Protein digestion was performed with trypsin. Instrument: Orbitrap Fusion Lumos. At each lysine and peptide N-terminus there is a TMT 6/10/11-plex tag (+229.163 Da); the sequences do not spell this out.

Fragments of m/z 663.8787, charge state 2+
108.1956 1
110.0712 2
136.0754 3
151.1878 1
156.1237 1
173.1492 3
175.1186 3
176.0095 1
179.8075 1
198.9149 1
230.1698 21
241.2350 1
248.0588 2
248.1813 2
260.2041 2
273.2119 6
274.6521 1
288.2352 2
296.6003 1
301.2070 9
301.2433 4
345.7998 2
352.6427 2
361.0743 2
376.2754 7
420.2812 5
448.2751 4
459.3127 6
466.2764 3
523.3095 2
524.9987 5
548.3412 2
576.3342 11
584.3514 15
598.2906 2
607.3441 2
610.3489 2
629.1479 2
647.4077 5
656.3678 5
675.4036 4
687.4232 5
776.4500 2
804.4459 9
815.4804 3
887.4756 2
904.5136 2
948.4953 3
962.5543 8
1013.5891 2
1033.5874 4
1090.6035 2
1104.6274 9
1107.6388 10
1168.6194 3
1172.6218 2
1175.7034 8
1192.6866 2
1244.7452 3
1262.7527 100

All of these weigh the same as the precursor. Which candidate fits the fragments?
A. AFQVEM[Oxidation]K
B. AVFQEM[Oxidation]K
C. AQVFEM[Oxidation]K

It's A: AFQVEM[Oxidation]K.

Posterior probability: 0.99
Annotation:
ion	m/z
y1+	376.2754
y2+	523.3095
b1+	301.2070
b2+	448.2751
b3+	576.3342
b4+	675.4036
b5+	804.4459
y2-CH4SO+	459.3127
y4-CH4SO+	687.4232
y5-CH4SO+	815.4804
y6-CH4SO+	962.5543
b6-CH4SO+	887.4756
a1+	273.2119
a2+	420.2812
a3+	548.3412
a4+	647.4077
a5+	776.4500
whole tag	230.1698